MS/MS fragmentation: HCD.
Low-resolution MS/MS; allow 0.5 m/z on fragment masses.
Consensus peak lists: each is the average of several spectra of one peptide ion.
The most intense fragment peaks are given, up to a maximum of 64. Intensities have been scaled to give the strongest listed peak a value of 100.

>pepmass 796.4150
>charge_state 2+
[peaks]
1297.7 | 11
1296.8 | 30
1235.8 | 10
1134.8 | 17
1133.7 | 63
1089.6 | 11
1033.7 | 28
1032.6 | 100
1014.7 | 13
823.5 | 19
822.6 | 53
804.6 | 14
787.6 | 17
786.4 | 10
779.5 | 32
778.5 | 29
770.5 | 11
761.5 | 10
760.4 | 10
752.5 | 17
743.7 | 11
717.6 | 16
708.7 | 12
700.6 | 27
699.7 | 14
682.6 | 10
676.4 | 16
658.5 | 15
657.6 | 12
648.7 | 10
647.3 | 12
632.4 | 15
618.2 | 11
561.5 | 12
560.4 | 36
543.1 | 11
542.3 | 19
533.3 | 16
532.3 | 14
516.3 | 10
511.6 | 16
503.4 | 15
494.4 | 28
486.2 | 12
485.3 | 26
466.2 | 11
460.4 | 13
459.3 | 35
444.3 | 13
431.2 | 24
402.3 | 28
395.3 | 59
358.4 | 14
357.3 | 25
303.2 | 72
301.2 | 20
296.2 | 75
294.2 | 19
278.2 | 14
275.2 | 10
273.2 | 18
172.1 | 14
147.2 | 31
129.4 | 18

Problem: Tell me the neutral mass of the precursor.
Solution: Evaluating 2 × (m/z − 1.00728) gives 1590.815 Da.

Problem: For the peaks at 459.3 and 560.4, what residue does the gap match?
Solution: The separation is 101.1, consistent with threonine (T) at residue mass 101.0.

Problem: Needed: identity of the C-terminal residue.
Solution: K = lysine.

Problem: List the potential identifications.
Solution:
#1 TGHYTPLPSGHSPLK (prob. 99%)

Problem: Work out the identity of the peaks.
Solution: y1 at 147.2, b3-H2O at 278.2, b3 at 296.2, y3 at 357.3, y4 at 444.3, b4 at 459.3, b4 iso1 at 460.4, a5 at 532.3, b5-H2O at 542.3, b5 at 560.4, b5 iso1 at 561.5, y13++ at 717.6, b7-H2O at 752.5, b7 at 770.5, parent-H2O++ at 787.6, y8 at 822.6, y8 iso1 at 823.5, y10 at 1032.6, y10 iso1 at 1033.7, y11 at 1133.7, y11 iso1 at 1134.8, b12 at 1235.8, y12 at 1296.8, y12 iso1 at 1297.7